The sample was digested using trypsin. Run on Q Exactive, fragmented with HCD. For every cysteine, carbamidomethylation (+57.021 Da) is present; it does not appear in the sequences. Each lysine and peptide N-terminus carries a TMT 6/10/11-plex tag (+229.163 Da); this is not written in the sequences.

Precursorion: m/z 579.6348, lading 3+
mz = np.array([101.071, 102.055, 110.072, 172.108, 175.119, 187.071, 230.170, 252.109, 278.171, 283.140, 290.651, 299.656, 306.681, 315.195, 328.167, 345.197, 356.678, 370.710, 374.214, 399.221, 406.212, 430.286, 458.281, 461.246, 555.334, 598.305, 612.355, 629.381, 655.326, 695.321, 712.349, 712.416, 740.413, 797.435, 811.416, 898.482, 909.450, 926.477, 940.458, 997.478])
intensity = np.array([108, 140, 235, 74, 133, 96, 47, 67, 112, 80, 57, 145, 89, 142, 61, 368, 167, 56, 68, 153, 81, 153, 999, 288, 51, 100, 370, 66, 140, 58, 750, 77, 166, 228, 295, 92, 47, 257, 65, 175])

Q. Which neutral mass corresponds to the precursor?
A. Applying (m/z − 1.00728) × 3 yields 1735.883 Da.

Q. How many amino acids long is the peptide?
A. Residue count: 15.

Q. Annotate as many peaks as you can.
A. y1 +R 175.119, y3 +QA 374.214, y4 +S 461.246, y5 +H 598.305, y5^2 299.656, y6 +G 655.326, y6^2 328.167, y7 +G 712.349, y7^2 356.678, y8 +V 811.416, y8^2 406.212, y9 +E 940.458, y10 +G 997.478, b1 +D 345.197, b2 +L 458.281, b3 +P 555.334, b4 +G 612.355, b5 +Q 740.413, b6 +G 797.435, b7 +E 926.477, y5-18^2 290.651, y7-17 695.321, b7-17 909.450, a2 430.286, a5 712.416, a7 898.482, internal GE 187.071, internal GGH 252.109, internal PGQ 283.140, Q immonium 101.071, E immonium 102.055, H immonium 110.072, whole tag 230.170

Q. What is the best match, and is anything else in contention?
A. DLPGQGEVGGHSQAR (prob. 99%)

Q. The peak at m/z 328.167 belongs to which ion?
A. That peak, m/z 328.167, is y6^2: the last 6 residues (GHSQAR), charge 2+.

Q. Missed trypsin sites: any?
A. Zero.